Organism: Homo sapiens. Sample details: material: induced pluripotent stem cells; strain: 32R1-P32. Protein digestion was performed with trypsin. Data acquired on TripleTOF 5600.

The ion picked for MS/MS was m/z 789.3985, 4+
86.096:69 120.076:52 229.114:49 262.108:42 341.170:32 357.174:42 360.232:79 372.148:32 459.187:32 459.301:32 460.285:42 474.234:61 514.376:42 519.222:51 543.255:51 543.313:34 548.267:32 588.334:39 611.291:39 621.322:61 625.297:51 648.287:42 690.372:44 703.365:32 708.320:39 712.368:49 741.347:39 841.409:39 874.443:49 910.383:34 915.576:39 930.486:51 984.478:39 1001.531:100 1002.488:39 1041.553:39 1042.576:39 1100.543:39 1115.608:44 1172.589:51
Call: ADFNAVEYINTLFPTEQSLANIDEVVNK (prob. 90%)
Modifications: none; Elemental formula: C141H216N34O48; Calculated monoisotopic mass: 3153.5506 Da; Mass error: +4.5 ppm; Intensity explained: 23%; Backbone bonds with an ion: 7 of 27; From protein: Vacuolar protein sorting-associated protein 53 homolog (VPS53, Q5VIR6); Species: Homo sapiens; Measured neutral mass: 3153.565 Da
Fragment ions: imm. L/I 86.096; y4 459.301; b5 519.222; y5 588.334; y6 703.365; b8 910.383; y8 930.486; y9 1001.531